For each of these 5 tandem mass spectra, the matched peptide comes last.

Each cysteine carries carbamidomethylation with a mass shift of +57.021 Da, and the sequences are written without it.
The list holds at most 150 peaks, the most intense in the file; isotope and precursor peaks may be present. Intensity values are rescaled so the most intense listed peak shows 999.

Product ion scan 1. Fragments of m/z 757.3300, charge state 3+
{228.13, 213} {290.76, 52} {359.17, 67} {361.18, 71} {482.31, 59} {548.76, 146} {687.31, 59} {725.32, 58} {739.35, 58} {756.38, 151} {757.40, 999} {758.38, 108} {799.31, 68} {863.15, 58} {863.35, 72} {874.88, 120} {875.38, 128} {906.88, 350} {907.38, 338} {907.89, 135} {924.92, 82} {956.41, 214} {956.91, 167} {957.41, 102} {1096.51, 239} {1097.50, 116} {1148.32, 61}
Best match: GGLMVSEM[Oxidation]ESHPPSQGPGDGER
Est. probability: 90%
Close rivals: none close
Explained intensity: 47%; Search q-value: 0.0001; Protein: Pre-mRNA-processing factor 40 homolog A (PRPF40A, O75400)
Annotation:
228.13 → b3
359.17 → b4
361.18 → y3
548.76 → y11^2+
687.31 → y7
725.32 → y14^2+
863.35 → y16^2+
874.88 → y17-CH4SO^2+
875.38 → y17-CH4SO^2+ isotope
906.88 → y17^2+
956.41 → y18^2+
956.91 → y18^2+ isotope
957.41 → y18^2+ 2nd isotope
1096.51 → y11

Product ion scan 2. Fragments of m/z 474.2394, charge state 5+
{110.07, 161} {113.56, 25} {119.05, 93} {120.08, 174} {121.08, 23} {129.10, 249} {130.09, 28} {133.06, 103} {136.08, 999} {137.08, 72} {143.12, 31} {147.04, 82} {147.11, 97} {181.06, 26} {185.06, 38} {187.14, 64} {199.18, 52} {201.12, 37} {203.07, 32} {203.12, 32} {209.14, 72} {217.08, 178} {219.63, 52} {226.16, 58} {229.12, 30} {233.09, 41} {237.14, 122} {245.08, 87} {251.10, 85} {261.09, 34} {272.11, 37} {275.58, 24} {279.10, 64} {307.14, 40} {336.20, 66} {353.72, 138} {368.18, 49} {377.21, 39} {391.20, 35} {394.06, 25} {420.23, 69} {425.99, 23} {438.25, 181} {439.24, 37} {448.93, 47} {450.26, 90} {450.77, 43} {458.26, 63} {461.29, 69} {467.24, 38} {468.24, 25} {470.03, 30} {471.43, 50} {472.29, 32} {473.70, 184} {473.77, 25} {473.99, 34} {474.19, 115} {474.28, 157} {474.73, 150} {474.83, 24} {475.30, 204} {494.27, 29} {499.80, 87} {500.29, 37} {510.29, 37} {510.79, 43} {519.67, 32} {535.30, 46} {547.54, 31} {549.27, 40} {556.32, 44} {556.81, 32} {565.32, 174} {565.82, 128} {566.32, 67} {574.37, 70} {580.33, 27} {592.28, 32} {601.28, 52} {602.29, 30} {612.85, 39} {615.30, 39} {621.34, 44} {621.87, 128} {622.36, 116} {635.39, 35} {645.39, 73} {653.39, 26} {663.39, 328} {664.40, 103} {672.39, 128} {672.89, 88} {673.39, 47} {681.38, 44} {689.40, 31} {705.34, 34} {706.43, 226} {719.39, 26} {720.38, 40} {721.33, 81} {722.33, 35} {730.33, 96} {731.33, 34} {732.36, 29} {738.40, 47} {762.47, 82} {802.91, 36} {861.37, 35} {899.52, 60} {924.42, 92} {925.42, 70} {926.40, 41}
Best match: YDDLKEEMTLMVHVPKPGHK
Est. probability: 90%
Close rivals: none close
Explained intensity: 47%; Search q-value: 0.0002; Protein: Unconventional myosin-Va (MYO5A, Q9Y4I1)
Annotation:
110.07 → H immonium
129.10 → y1-H2O
130.09 → y1-NH3
136.08 → Y immonium
137.08 → Y immonium isotope
147.11 → y1
201.12 → internal DL-CO
209.14 → internal VH-CO
219.63 → y4^2+
226.16 → internal PK
229.12 → internal DL
237.14 → internal VH
251.10 → a2
261.09 → b2-H2O
279.10 → b2
336.20 → internal VHV
377.21 → y10^3+
420.23 → y4-H2O
438.25 → y4
450.26 → y8^2+
450.77 → y8^2+ isotope
467.24 → internal MVHV
468.24 → internal MVHV isotope
499.80 → y9^2+
556.81 → y10-NH3^2+
565.32 → y10^2+
565.82 → y10^2+ isotope
566.32 → y10^2+ 2nd isotope
601.28 → b15^3+
663.39 → y6
664.40 → y6 isotope
672.39 → y12^2+
672.89 → y12^2+ isotope
673.39 → y12^2+ 2nd isotope
762.47 → y7
899.52 → y8

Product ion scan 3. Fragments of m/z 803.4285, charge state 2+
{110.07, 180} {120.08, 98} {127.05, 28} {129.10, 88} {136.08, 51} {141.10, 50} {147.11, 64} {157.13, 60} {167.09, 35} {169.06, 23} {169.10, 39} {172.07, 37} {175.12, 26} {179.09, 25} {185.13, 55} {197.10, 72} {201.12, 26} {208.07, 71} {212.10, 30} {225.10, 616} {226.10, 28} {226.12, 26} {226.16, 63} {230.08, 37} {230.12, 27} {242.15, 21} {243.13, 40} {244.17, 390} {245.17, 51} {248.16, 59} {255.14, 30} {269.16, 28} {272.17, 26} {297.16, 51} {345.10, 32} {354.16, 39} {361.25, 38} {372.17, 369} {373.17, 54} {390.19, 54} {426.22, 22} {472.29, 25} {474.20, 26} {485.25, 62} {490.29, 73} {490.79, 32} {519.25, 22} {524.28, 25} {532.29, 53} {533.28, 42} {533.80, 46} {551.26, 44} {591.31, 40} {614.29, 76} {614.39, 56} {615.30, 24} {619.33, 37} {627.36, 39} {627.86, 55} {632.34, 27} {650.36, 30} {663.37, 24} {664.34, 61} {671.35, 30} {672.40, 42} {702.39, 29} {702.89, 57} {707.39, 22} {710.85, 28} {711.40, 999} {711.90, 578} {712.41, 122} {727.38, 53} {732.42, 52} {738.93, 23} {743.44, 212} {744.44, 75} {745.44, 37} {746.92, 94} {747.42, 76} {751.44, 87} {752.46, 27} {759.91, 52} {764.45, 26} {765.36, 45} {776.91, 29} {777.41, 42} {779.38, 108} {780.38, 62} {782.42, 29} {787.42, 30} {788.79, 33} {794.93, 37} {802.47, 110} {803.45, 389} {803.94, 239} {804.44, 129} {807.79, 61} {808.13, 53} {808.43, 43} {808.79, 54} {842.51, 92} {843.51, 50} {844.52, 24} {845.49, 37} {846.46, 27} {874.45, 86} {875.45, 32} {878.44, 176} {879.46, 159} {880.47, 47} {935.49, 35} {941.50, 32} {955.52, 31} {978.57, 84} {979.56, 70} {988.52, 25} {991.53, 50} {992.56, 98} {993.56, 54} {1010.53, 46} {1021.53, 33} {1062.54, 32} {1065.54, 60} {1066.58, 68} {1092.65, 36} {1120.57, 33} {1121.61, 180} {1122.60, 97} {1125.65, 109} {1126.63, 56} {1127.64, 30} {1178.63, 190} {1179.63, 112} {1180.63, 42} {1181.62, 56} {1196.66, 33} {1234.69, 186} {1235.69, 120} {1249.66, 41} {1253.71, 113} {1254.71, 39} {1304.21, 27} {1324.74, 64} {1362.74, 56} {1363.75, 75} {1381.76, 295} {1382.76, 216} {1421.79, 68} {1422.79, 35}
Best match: SHFIEIFLEELTK
Est. probability: 99%
Close rivals: none close
Explained intensity: 30%; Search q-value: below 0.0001; Protein: Ribosomal RNA processing protein 1 homolog A (RRP1, P56182)
Annotation:
110.07 → H immonium
120.08 → F immonium
129.10 → y1-H2O
147.11 → y1
197.10 → a2
225.10 → b2
226.10 → b2 isotope
248.16 → y2
354.16 → b3-H2O
361.25 → y3
372.17 → b3
373.17 → b3 isotope
485.25 → b4
490.29 → y4
519.25 → internal FLEE
614.29 → b5
615.30 → b5 isotope
619.33 → y5
727.38 → b6
732.42 → y6
759.91 → y12^2+
794.93 → parent-NH3^2+
874.45 → b7
875.45 → b7 isotope
992.56 → y8
993.56 → y8 isotope
1121.61 → y9
1122.60 → y9 isotope
1234.69 → y10
1235.69 → y10 isotope
1363.75 → y11-H2O
1381.76 → y11
1382.76 → y11 isotope

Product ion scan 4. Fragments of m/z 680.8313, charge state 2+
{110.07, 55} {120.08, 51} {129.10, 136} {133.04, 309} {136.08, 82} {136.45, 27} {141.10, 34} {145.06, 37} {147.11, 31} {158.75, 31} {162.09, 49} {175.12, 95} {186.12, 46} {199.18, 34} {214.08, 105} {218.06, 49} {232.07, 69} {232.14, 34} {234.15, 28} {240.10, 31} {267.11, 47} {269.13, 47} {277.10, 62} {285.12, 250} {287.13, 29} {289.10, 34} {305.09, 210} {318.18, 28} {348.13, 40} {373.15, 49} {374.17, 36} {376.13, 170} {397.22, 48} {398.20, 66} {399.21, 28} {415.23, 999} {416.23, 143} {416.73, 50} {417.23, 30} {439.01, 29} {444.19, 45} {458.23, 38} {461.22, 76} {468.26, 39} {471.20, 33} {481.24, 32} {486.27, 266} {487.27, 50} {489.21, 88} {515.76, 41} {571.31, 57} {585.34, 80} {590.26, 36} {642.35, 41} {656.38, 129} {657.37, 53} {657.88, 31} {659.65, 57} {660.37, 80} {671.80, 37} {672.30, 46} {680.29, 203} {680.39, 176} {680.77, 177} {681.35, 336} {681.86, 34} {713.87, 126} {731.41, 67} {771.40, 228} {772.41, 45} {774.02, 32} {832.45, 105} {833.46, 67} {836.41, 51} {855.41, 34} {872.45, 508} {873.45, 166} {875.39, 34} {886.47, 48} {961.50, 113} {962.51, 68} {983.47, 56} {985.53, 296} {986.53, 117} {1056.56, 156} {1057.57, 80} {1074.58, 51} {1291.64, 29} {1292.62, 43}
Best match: SGCALTDAVAPGNK
Est. probability: 99%
Close rivals: none close
Explained intensity: 57%; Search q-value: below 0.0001; Protein: Ribosome quality control complex subunit TCF25 (TCF25, Q9BQ70)
Annotation:
129.10 → y1-H2O
133.04 → C(cam) immonium
145.06 → b2
147.11 → y1
218.06 → internal GC
232.07 → internal CA
269.13 → internal PGN
277.10 → a3
289.10 → internal GCA
305.09 → b3
318.18 → y3
376.13 → b4
397.22 → y4-H2O
398.20 → y4-NH3
399.21 → y4-NH3 isotope
415.23 → y4
416.23 → y4 isotope
461.22 → a5
471.20 → b5-H2O
486.27 → y5
487.27 → y5 isotope
489.21 → b5
585.34 → y6
590.26 → b6
656.38 → y7
771.40 → y8
855.41 → y9-NH3
872.45 → y9
873.45 → y9 isotope
875.39 → b9
985.53 → y10
986.53 → y10 isotope
1056.56 → y11
1057.57 → y11 isotope

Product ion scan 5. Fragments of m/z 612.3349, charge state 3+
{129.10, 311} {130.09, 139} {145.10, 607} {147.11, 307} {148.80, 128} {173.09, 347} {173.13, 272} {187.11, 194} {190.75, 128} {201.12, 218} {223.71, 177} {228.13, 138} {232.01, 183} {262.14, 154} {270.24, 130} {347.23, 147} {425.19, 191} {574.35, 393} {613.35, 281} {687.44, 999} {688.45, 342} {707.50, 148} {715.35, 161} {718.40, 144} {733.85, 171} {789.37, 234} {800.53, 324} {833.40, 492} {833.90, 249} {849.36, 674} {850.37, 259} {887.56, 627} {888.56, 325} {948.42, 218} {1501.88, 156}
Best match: TDKPYEDVSIINITVK
Est. probability: 90%
Close rivals: none close
Explained intensity: 62%; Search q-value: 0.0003; Protein: Peptidylprolyl isomerase domain and WD repeat-containing protein 1 (PPWD1, Q96BP3)
Annotation:
129.10 → y1-H2O
130.09 → y1-NH3
147.11 → y1
173.09 → b3^2+
173.13 → internal SI-CO
187.11 → internal VS
201.12 → internal SI
228.13 → internal IN
347.23 → y3
425.19 → b7^2+
574.35 → y5
687.44 → y6
688.45 → y6 isotope
800.53 → y7
849.36 → b7
887.56 → y8
888.56 → y8 isotope
948.42 → b8

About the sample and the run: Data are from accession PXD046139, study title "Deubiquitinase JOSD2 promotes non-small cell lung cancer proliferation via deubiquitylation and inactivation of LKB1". Sample origin: Homo sapiens. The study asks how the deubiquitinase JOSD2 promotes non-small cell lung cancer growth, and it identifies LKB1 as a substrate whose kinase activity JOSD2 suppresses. Conditions of this sample: material: cell lysate affinity pull-down. Digest: trypsin. These are HCD spectra acquired on Q Exactive Plus.